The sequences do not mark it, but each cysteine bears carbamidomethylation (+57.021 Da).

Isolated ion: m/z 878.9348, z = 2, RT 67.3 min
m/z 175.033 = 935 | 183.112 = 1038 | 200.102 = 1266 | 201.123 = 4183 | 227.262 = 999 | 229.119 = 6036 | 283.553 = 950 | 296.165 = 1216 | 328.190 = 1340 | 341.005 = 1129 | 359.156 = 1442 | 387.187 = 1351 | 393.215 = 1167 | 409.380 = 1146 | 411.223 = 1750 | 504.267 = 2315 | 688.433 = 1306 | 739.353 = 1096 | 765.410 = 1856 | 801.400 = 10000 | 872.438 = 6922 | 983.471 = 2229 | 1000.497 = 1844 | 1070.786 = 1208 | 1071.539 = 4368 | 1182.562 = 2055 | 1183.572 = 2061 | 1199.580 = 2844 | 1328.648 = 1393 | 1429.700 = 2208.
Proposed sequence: EVVTEQAQAPAEVEEK - 0.99
Theoretical neutral mass: 1755.8527 Da
Error: +1.4 ppm
Explained intensity: 81%
Protein's organism: Aquifex aeolicus
Neutral mass: 1755.855 Da
Peak annotations: {"y4": 504.267, "y7": 801.400, "y8": 872.438, "y9": 1000.497, "y10": 1071.539, "y11": 1199.580, "y12": 1328.648, "y13": 1429.700, "b2": 229.119, "b3": 328.190, "y3-H2O": 387.187, "y9-NH3": 983.471, "y11-NH3": 1182.562, "b4-H2O": 411.223, "b7-H2O": 739.353, "a2": 201.123, "internal QA": 200.102, "internal TEQ": 359.156, "y11-NH3 13C": 1183.572}

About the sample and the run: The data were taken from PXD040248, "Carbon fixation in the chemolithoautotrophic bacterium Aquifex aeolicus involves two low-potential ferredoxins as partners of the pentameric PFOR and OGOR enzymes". Sample from Aquifex aeolicus. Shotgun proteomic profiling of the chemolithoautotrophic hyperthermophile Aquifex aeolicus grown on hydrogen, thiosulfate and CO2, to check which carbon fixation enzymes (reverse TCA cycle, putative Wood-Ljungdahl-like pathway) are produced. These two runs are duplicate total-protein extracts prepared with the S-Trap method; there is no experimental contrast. Sample conditions: strain: VF5; material: cells; medium: SME mineral medium with thiosulfate under H2/CO2; time: late exponential phase; extract: total protein extract (5% SDS), S-Trap digestion. Digestion enzyme: trypsin. Precursors were fragmented using HCD; instrument: Q Exactive.